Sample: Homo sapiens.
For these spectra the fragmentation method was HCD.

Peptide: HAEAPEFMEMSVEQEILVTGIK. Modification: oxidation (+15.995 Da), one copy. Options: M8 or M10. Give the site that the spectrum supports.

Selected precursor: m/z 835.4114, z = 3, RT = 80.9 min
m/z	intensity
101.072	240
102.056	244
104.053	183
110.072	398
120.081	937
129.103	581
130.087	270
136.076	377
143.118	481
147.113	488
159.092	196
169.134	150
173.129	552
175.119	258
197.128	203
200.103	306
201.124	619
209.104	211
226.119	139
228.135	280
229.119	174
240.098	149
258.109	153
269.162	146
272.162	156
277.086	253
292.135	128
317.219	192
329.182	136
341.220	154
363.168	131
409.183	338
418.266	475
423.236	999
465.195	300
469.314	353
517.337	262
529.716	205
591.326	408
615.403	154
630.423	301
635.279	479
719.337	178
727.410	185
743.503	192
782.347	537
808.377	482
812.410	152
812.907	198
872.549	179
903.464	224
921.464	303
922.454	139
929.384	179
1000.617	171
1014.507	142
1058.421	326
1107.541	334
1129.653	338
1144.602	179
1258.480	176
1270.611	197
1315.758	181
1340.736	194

Modified at M8: HAEAPEFM[Oxidation]EMSVEQEILVTGIK. A modification at M8 accounts for b8++ at 465.195, b9++ at 529.716 and b9 at 1058.421, whereas one at M10 does not.

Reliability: very likely
Fragment assignments:
101.072,Imm-Q
102.056,Imm-E
104.053,Imm-M
110.072,Imm-H
120.081,Imm-F
129.103,y1-H2O
130.087,y1-NH3
147.113,y1
201.124,y4-NH3++
209.104,b2
229.119,int VE
240.098,int EQ-H2O
258.109,int EQ
272.162,int TGI
277.086,int M[Oxidation]E
317.219,y3
409.183,b4
418.266,y4
465.195,b8++
517.337,y5
529.716,b9++
630.423,y6
635.279,b6
743.503,y7
782.347,b7
872.549,y8
929.384,b8
1058.421,b9
1129.653,y10
1258.480,b11-H2O
1315.758,y12